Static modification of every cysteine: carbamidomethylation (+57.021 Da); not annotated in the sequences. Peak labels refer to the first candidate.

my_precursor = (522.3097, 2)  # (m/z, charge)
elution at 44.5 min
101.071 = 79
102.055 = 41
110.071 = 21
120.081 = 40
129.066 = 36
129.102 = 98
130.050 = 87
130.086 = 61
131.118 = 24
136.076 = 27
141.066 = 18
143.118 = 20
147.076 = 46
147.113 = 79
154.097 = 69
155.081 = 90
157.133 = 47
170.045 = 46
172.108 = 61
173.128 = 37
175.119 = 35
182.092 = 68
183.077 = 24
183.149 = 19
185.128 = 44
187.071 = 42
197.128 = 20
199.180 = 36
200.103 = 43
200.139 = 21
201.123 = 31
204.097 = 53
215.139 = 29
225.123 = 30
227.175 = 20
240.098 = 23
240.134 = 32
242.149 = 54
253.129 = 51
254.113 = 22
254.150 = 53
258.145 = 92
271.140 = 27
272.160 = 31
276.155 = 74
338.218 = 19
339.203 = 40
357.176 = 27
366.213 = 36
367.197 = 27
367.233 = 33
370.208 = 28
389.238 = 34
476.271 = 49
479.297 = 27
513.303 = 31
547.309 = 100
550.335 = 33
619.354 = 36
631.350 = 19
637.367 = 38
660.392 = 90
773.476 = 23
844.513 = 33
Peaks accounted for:
- a(1)+, 101.07
- imm(E), 102.06
- y(1)-H2O+, 129.10
- y(1)-NH3+, 130.09
- y(1)+, 147.11
- internal AL-CO, 157.13
- a(2)+, 172.11
- internal SI-CO, 173.13
- b(2)-H2O+, 182.09
- b(2)-NH3+, 183.08
- internal AL, 185.13
- internal LL-CO, 199.18
- b(2)+, 200.10
- internal SI, 201.12
- internal LL, 227.18
- b(3)-H2O+, 253.13
- b(3)-NH3+, 254.11
- internal LAS-H2O, 254.15
- y(2)-H2O+, 258.15
- b(3)+, 271.14
- internal LAS, 272.16
- y(2)+, 276.16
- b(4)-H2O+, 366.21
- b(4)-NH3+, 367.20
- y(3)+, 389.24
- y(4)+, 476.27
- b(5)-H2O+, 479.30
- precursor-H2O++, 513.30
- y(5)+, 547.31
- b(6)-H2O+, 550.34
- b(7)-H2O+, 637.37
- y(6)+, 660.39
- y(7)+, 773.48
- y(8)+, 844.51
Candidate: QAALLASIEK 99%
Modifications: none | Elemental formula: C46H82N12O15 | Theoretical neutral mass: 1042.6023 Da | Explained intensity: 60% | Bonds covered: 8 of 9 | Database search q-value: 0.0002 | From protein: DUF3086 domain-containing protein (Synpcc7942_0380, Q31RA7) | Organism: Synechococcus elongatus | Observed mass: 1042.605 Da

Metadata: organism=Synechococcus elongatus PCC 7942 = FACHB-805. Recorded for this sample: strain: PCC 7942; material: isolated thylakoid membranes; genotype: wild type; medium: BG11; treatment: growth light (40 µmol photons m-2 s-1); time: 14 days. Proteins were subjected to digestion with trypsin. The instrument in this experiment was Q Exactive.